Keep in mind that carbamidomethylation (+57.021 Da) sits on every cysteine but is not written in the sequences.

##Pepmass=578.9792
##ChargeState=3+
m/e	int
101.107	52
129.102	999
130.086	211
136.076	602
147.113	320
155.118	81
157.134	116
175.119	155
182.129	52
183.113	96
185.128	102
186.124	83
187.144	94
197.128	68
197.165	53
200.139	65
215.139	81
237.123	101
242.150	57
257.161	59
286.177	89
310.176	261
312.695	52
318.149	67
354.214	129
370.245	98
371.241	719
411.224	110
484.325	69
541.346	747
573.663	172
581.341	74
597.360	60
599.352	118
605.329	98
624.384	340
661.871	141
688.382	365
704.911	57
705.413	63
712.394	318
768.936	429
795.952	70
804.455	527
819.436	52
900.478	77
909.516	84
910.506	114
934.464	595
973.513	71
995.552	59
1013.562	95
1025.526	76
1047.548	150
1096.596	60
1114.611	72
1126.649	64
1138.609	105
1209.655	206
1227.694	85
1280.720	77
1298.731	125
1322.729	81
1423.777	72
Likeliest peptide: KQIQTYGDIM[Oxidation]GIPVR (firm)
Formula: C76H127N21O23S; Theoretical neutral mass: 1733.9134 Da; Precursor error: +1.3 ppm; Explained intensity: 42%; Cleavages seen: 11 of 14
Ion assignments: 175.119 [y1]; 371.241 [y3]; 186.124 [y3++]; 484.325 [y4]; 541.346 [y5]; 688.382 [y6]; 973.513 [y9]; 257.161 [b2]; 370.245 [b3]; 599.352 [b5]; 819.436 [b7]; 934.464 [b8]; 1047.548 [b9]; 354.214 [y3-NH3]; 624.384 [y6-CH4SO]; 909.516 [y9-CH4SO]; 581.341 [b5-H2O]; 101.107 [a1]; 318.149 [internal-IM[Oxidation]G]; 136.076 [immonium Y]

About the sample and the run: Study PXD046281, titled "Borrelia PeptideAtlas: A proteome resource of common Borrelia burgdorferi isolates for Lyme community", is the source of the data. Species sampled: Borreliella burgdorferi. Sample conditions: run type: fraction series; strain: B31-5A4; extract: total proteome, high pH reversed-phase fractionation; fraction: fraction 12.